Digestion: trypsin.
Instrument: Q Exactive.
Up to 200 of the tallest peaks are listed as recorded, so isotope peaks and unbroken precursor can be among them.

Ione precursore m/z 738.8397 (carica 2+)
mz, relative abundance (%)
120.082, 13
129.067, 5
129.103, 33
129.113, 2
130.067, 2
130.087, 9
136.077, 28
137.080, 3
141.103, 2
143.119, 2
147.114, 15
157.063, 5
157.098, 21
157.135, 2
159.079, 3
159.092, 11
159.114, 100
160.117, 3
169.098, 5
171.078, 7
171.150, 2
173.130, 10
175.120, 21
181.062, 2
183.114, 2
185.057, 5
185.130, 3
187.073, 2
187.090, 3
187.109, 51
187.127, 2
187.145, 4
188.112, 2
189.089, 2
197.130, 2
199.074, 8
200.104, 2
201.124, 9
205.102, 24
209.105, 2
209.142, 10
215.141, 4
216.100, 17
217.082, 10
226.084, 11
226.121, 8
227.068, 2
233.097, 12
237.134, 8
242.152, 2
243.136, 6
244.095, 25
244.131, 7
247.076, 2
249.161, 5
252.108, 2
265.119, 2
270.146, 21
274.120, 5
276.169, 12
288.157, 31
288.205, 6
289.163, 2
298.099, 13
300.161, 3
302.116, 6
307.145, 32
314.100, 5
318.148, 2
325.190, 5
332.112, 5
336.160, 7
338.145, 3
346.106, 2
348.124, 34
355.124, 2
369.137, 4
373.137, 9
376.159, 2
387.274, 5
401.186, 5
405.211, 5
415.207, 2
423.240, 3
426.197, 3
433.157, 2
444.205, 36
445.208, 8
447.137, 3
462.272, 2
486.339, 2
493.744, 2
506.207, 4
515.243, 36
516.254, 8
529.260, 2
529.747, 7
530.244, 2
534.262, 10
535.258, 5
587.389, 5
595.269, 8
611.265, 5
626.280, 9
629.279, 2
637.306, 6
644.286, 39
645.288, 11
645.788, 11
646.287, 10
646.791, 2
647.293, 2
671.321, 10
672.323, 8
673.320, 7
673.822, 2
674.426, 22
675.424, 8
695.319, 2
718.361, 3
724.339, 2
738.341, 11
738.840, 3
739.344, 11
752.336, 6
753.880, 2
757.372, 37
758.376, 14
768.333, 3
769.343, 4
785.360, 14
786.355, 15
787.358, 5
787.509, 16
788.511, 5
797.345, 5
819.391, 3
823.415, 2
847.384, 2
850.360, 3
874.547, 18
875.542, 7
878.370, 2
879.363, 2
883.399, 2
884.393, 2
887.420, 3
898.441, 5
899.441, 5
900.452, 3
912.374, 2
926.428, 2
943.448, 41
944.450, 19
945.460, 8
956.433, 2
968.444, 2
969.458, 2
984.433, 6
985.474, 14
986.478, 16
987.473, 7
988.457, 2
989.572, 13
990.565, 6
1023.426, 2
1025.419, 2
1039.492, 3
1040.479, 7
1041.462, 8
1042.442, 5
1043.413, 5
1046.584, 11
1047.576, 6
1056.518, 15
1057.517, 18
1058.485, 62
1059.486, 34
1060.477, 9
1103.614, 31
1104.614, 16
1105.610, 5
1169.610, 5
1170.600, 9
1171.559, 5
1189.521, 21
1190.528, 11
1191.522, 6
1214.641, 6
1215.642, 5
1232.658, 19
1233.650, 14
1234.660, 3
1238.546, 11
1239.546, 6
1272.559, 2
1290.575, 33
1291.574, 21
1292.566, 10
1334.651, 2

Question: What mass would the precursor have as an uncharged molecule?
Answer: First m/z − 1.00728, then × 2: 1475.665 Da.

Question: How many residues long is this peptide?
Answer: It has 12 residues.

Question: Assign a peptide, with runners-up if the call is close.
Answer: SVTMDWLEAHC[+57.0215]K
Match probability: 0.99
Alternatives: none in contention

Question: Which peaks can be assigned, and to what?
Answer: 147.114: y1, 307.145: y2, 444.205: y3, 515.243: y4, 644.286: y5, 757.372: y6, 943.448: y7, 1058.485: y8, 529.747: y8++, 1189.521: y9, 595.269: y9++, 1290.575: y10, 695.319: y11++, 187.109: b2, 288.157: b3, 129.103: y1-H2O, 130.087: y1-NH3, 426.197: y3-H2O, 626.280: y5-H2O, 926.428: y7-NH3, 1041.462: y8-NH3, 1272.559: y10-H2O, 169.098: b2-H2O, 270.146: b3-H2O, 401.186: b4-H2O, 159.114: a2, 738.840: parent++, 173.130: int. VT-CO, 183.114: int. VT-H2O, 201.124: int. VT, 205.102: int. TM-CO, 209.105: int. AH, 215.141: int. LE-CO, 233.097: int. TM, 243.136: int. LE, 247.076: int. MD, 274.120: int. DW-CO, 298.099: int. HC[+57.0215], 302.116: int. DW, 348.124: int. TMD, 369.137: int. AHC[+57.0215], 433.157: int. MDW, 159.092: W immonium, 160.117: a2 isotope, 188.112: b2 isotope, 289.163: b3 isotope, 445.208: y3 isotope, 530.244: y8++ isotope, 645.288: y5 isotope, 758.376: y6 isotope, 944.450: y7 isotope, 945.460: y7 2nd isotope, 1059.486: y8 isotope, 1190.528: y9 isotope, 1191.522: y9 2nd isotope, 1291.574: y10 isotope, 1292.566: y10 2nd isotope

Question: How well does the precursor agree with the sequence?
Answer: +7.5 ppm, based on a calculated m/z of 738.8341.

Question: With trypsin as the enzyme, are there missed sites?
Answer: The peptide contains none.

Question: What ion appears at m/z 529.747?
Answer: The identity of the m/z 529.747 peak is y8++: the last 8 residues (DWLEAHCK), charge 2+.